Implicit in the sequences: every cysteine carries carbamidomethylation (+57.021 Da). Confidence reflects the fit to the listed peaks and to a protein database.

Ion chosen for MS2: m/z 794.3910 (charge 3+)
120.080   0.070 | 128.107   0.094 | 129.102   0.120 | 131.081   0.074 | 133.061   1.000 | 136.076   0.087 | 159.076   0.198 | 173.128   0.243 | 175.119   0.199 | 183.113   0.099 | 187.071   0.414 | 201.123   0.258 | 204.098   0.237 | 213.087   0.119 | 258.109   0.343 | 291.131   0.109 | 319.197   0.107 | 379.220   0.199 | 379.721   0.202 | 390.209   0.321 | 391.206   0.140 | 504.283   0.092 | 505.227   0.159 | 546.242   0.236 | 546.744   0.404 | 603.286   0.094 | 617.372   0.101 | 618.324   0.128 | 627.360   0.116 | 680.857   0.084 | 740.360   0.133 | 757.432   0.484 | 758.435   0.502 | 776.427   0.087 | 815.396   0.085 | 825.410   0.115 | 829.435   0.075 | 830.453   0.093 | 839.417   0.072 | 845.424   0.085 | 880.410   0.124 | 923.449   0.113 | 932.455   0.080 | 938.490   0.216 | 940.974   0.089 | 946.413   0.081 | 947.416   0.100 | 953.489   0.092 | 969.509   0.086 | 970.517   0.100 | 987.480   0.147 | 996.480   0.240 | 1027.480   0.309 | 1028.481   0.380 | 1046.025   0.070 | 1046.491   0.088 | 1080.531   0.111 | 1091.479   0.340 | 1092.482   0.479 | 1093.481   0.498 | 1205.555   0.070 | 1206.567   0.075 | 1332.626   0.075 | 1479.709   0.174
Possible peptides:
- VTEGSTIHLPCHFPLSSQVSAN (confidence 99%)
Mods: only the fixed ones
Formula: C103H161N29O34S
Intensity explained: 33%
Cleavages seen: 11 of 21
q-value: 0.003
Neutral mass: 2380.151 Da
Order taken from the database: V1-T2, E3-H8, P10-H12, P14-L15
Assignments:
* 133.061 = y1
* 204.098 = y2
* 291.131 = y3
* 201.123 = b2
* 825.410 = b8
* 938.490 = b9
* 1332.626 = b12
* 1479.709 = b13
* 740.360 = b13 2+
* 845.424 = b15 2+
* 932.455 = b17 2+
* 996.480 = b18 2+
* 1046.025 = b19 2+
* 187.071 = y2-NH3
* 183.113 = b2-H2O
* 923.449 = b17-H2O 2+
* 987.480 = b18-H2O 2+
* 1080.531 = b20-H2O 2+
* 173.128 = a2
* 120.080 = immonium F

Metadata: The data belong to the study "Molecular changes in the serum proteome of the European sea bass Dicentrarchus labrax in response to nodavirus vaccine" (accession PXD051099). Species sampled: Dicentrarchus labrax. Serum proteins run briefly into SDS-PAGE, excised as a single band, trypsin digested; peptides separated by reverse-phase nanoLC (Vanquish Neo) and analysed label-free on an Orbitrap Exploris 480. The sample: material: blood serum. Protein cleavage by trypsin. Measured on Orbitrap Exploris 480.